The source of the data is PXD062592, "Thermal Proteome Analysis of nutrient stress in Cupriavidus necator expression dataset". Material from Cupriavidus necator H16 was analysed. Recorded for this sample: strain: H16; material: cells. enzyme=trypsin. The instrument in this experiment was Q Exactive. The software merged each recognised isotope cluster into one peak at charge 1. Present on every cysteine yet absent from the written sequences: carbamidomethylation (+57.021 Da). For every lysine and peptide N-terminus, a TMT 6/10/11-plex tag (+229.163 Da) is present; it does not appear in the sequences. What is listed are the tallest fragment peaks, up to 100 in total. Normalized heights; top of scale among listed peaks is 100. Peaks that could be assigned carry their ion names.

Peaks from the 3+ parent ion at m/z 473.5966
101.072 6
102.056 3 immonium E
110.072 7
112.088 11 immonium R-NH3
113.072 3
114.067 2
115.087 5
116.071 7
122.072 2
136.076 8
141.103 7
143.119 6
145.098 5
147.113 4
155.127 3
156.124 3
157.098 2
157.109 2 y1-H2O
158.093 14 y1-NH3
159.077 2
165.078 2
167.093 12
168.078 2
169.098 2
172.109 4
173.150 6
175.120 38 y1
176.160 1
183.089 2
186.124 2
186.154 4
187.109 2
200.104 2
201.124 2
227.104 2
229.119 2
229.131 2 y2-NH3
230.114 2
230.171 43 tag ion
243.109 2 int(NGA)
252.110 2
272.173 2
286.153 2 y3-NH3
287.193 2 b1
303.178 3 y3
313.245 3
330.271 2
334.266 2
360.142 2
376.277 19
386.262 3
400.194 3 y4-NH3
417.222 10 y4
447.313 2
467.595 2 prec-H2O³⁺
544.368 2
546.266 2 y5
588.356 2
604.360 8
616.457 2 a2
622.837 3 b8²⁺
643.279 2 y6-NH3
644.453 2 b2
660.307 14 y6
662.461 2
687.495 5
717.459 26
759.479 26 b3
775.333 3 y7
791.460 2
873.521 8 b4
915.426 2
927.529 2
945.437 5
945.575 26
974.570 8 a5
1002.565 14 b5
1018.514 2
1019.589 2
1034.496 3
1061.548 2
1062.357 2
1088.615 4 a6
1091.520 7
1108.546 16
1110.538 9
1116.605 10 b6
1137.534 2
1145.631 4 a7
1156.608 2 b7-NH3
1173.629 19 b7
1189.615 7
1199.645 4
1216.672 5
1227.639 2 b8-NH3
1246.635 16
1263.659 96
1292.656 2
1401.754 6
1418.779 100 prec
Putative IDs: {"GKDNENGAR": 0.99}
Mods: only the fixed ones; Molecular formula: C52[13C]8H101N17[15N]2O20; Error: +0.0 ppm; Bond coverage: 8 of 8; From protein: ABC-type transporter, periplasmic component: HAAT family (livK2, Q0K7B6); Position in protein: 66-74; Order not fixed by the main ion series: none